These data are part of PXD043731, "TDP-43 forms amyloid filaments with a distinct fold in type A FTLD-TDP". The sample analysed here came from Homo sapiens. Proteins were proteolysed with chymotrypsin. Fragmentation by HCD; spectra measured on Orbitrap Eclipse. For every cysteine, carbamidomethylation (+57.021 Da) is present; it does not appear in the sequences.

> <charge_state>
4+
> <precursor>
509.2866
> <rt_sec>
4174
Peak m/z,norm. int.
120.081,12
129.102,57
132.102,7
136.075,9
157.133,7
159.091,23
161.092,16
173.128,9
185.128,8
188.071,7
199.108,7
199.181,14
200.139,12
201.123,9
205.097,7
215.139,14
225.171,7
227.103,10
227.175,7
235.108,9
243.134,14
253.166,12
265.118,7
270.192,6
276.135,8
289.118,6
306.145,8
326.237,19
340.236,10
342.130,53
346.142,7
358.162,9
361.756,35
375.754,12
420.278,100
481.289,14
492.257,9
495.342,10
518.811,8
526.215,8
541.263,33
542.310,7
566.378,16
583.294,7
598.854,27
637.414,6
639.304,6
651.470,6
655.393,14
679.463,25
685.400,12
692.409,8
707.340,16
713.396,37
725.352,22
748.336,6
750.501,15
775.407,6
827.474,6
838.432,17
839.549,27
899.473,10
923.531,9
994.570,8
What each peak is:
161.092 → y2
839.549 → y8
420.278 → y8^2+
542.310 → y10^2+
598.854 → y11^2+
655.393 → y12^2+
200.139 → b2
541.263 → b5
725.352 → b7
838.432 → b8
707.340 → b7-H2O
342.130 → internal PED
358.162 → internal LED
495.342 → internal PRIK
526.215 → internal PEDPS
566.378 → internal PRIKA
639.304 → internal PEDPSL
679.463 → internal PRIKAI
Proposed peptides:
1) AKPEDPSLLEDPRIKAIAA	90%
PTMs: none
Calculated monoisotopic mass: 2033.1157 Da
Mass error: +0.8 ppm
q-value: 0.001
Protein: Aldo-keto reductase family 1 member B1 (AKR1B1, P15121)
Position in protein: 221-239
Organism: Homo sapiens
Observed mass: 2033.117 Da
Termini: one end was not made by the enzyme
Stretches of unproven order: A1-K2, P3-D5, P6-S7, E10-D11, P12-I17